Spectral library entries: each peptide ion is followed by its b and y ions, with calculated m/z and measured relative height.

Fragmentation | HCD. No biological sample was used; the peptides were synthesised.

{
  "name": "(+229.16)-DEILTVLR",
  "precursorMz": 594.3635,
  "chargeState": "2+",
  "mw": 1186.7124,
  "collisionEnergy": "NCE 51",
  "peaks": [[474.240, 10000, "b2+"], [587.324, 6099, "b3+"], [175.119, 6001, "y1+"], [345.197, 3601, "b1+"], [700.408, 2400, "b4+"], [288.203, 800, "y2+"], [387.271, 400, "y3+"], [488.319, 400, "y4+"], [801.456, 400, "b5+"], [843.530, 400, "y7+"], [601.403, 300, "y5+"], [714.487, 300, "y6+"]]
}

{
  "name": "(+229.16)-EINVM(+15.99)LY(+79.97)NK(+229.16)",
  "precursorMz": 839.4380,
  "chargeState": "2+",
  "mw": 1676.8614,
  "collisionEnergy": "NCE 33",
  "peaks": [[359.213, 10000, "b1+"], [685.408, 7700, "b4+"], [586.340, 7300, "b3+"], [472.297, 6499, "b2+"], [376.276, 4600, "y1+"], [832.444, 3701, "b5+"], [846.432, 3701, "y4+"], [490.319, 2900, "y2+"], [733.348, 2700, "y3+"], [993.468, 2300, "y5+"], [1206.579, 1700, "y7+"], [945.528, 900, "b6+"], [1092.536, 900, "y6+"], [1319.663, 800, "y8+"], [1302.600, 600, "b8+"]]
}

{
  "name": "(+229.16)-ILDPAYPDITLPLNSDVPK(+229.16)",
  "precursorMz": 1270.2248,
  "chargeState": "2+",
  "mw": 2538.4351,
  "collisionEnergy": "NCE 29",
  "peaks": [[571.365, 10000, "b3+"], [473.328, 6177, "y2+"], [902.518, 4707, "b6+"], [1098.636, 3823, "y8+"], [572.397, 3235, "y3+"], [1637.931, 2942, "y13+"], [1969.084, 2646, "y16+"], [1441.814, 1765, "b11+"], [739.455, 1177, "b5+"], [1114.598, 1177, "b8+"], [343.254, 883, "b1+"], [456.338, 883, "b2+"], [1312.767, 883, "y10+"], [1425.851, 883, "y11+"], [1968.053, 883, "b16+"], [376.276, 588, "y1+"], [774.456, 588, "y5+"], [1211.720, 588, "y9+"], [1227.682, 588, "b9+"], [1328.730, 588, "b10+"], [687.424, 294, "y4+"], [888.499, 294, "y6+"], [985.046, 294, "y16++"], [1800.995, 294, "y14+"]]
}

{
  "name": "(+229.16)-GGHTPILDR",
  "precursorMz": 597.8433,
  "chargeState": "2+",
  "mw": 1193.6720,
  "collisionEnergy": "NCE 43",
  "peaks": [[175.119, 10000, "y1+"], [481.272, 3501, "b3+"], [453.274, 2700, "b7++"], [582.320, 2700, "b4+"], [613.367, 2200, "y5+"], [344.213, 1700, "b2+"], [291.664, 1600, "b4++"], [287.192, 900, "b1+"], [340.190, 800, "b5++"], [290.146, 700, "y2+"], [1020.568, 700, "b8+"], [396.732, 600, "b6++"], [403.230, 500, "y3+"], [714.414, 500, "y6+"], [792.457, 300, "b6+"], [851.473, 300, "y7+"], [679.372, 200, "b5+"], [908.495, 200, "y8+"], [516.314, 100, "y4+"]]
}

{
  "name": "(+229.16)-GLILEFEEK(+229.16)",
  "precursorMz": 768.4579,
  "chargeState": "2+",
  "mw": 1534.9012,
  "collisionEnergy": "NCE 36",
  "peaks": [[400.276, 10000, "b2+"], [513.360, 9902, "b3+"], [755.486, 8101, "b5+"], [1023.556, 7002, "y6+"], [781.429, 6499, "y4+"], [376.276, 6401, "y1+"], [626.444, 5400, "b4+"], [910.472, 5298, "y5+"], [505.318, 4700, "y2+"], [1136.640, 3899, "y7+"], [287.192, 3701, "b1+"], [1031.597, 3101, "b7+"], [634.361, 3000, "y3+"], [1160.640, 2700, "b8+"], [902.555, 2400, "b6+"], [1249.724, 900, "y8+"]]
}

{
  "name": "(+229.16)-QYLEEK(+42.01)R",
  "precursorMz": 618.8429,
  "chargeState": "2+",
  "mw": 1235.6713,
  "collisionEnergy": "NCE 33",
  "peaks": [[345.224, 10000, "y2+"], [175.119, 4500, "y1+"], [358.229, 3999, "b1+"], [892.461, 2900, "b5+"], [763.419, 1899, "b4+"], [474.267, 1801, "y3+"], [521.292, 1600, "b2+"], [634.376, 1600, "b3+"], [879.457, 1300, "y6+"], [1062.567, 700, "b6+"], [716.394, 600, "y5+"], [603.310, 500, "y4+"]]
}

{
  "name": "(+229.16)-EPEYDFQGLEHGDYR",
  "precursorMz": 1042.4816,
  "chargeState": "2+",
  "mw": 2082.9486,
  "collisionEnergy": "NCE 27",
  "peaks": [[338.182, 10000, "y2+"], [359.213, 8301, "b1+"], [863.398, 6099, "b5+"], [647.290, 2300, "y5+"], [1221.565, 2300, "y10+"], [1725.750, 1500, "y14+"], [1746.781, 1200, "b13+"], [585.308, 900, "b3+"], [946.438, 700, "y8+"], [1138.525, 700, "b7+"], [1437.674, 700, "b10+"], [175.119, 600, "y1+"], [1010.467, 600, "b6+"], [748.371, 500, "b4+"], [510.231, 400, "y4+"], [776.332, 400, "y6+"], [1499.655, 400, "y12+"], [873.894, 300, "b13++"], [1074.496, 300, "y9+"], [1308.631, 300, "b9+"], [1336.592, 300, "y11+"], [453.209, 200, "y3+"], [456.266, 200, "b2+"], [750.331, 200, "y12++"], [955.426, 200, "b14++"], [1574.732, 200, "b11+"]]
}

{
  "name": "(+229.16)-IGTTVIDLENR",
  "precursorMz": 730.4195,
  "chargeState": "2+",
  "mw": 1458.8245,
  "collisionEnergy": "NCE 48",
  "peaks": [[289.162, 10000, "y2+"], [531.289, 9302, "y4+"], [175.119, 8999, "y1+"], [602.371, 7002, "b4+"], [343.254, 4399, "b1+"], [701.440, 3501, "b5+"], [501.323, 3201, "b3+"], [929.551, 2900, "b7+"], [400.276, 2800, "b2+"], [418.204, 800, "y3+"], [646.315, 800, "y5+"], [814.524, 600, "b6+"], [759.400, 500, "y6+"], [1117.585, 400, "y10+"], [858.468, 200, "y7+"]]
}

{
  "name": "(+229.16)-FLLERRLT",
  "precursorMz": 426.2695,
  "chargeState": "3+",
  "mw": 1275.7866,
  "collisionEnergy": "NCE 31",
  "peaks": [[490.323, 10000, "b2+"], [377.239, 5898, "b1+"], [273.180, 2400, "y4++"], [603.407, 2000, "b3+"], [732.449, 1700, "b4+"], [444.779, 800, "b5++"], [120.066, 700, "y1+"], [522.829, 700, "b6++"], [389.251, 600, "y3+"], [450.785, 500, "y7++"], [545.352, 400, "y4+"], [337.701, 200, "y5++"], [394.243, 200, "y6++"], [233.150, 100, "y2+"], [674.394, 100, "y5+"]]
}